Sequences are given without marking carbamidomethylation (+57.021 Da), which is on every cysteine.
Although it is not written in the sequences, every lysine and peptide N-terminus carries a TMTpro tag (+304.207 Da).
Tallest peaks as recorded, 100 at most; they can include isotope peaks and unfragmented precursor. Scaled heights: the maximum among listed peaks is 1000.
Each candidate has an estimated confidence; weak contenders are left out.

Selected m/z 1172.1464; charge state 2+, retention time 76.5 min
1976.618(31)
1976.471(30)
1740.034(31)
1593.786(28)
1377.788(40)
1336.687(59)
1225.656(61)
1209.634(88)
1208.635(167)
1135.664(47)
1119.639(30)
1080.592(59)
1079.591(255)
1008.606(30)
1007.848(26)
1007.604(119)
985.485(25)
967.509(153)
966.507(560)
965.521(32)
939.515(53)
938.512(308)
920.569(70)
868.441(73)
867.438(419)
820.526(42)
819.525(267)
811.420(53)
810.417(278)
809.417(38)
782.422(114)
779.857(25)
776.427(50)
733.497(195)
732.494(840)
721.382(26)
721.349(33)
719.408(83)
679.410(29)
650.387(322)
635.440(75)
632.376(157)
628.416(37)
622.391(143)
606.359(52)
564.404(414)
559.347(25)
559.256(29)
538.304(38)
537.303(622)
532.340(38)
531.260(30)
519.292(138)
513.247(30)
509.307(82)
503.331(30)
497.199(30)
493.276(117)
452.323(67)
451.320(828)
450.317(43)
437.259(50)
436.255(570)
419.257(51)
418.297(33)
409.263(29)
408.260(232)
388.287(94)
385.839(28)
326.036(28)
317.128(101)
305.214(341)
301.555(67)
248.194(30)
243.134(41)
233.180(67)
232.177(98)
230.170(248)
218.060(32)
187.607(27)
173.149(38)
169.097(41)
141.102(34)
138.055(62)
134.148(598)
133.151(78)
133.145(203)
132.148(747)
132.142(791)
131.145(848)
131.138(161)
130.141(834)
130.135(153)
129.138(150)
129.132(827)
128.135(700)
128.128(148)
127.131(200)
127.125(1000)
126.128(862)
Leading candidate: MTICGVLEQSTSPALK
P(correct): 0.99
Next best: none
Mods: only the fixed ones | Molecular formula: C89[13C]14H177N21[15N]4O31S2 | Theoretical neutral mass: 2342.2835 Da | Mass error: -2.2 ppm | Bond coverage: 15 of 15 | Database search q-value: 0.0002 | From protein: Exopolyphosphatase PRUNE1 (Prune1, Q6AYG3) | Position in protein: 310-325 | Protein's organism: Rattus norvegicus | Neutral mass: 2342.278 Da
What each peak is:
- 127.125: reporter
- 126.128: reporter
- 131.145: reporter
- 732.494: y4
- 130.141: reporter
- 451.320: y1
- 129.132: reporter
- 132.142: reporter
- 132.148: reporter
- 128.135: reporter
- 537.303: b2
- 134.148: reporter
- 436.255: b1
- 966.507: b6
- 867.438: b5
- 564.404: y2
- 305.214: tag ion
- 650.387: b3
- 938.512: a6
- 810.417: b4
- 819.525: y5
- 1079.591: b7
- 408.260: a1
- 133.145: reporter
- 127.131: reporter
- 733.497: y4 isotope
- 1208.635: b8
- 131.138: reporter
- 632.376: b3-18
- 130.135: reporter
- 967.509: b6 isotope
- 129.138: reporter
- 128.128: reporter
- 622.391: a3
- 519.292: b2-18
- 1007.604: y7
- 782.422: a4
- 317.128: internal CGV
- 1209.634: b8 isotope
- 509.307: a2
- 133.151: reporter
- 635.440: y3
- 868.441: b5 isotope
- 920.569: y6
- 452.323: y1 isotope
- 1080.592: b7 isotope
- 1336.687: b9
- 811.420: b4 isotope
- 939.515: a6 isotope
- 437.259: b1 isotope
- 1135.664: y8
- 820.526: y5 isotope
- 243.134: internal LE
- 169.097: internal PA
- 1377.788: y10
- 538.304: b2 isotope
- 141.102: internal PA-28
- 218.060: internal CG
- 1008.606: y7 isotope
- 409.263: a1 isotope
- 1593.786: b12-18

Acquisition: The analysed material came from Rattus norvegicus. Conditions of this sample: material: whole brain. Protease: trypsin. Acquisition details: instrument Orbitrap Fusion, fragmentation HCD.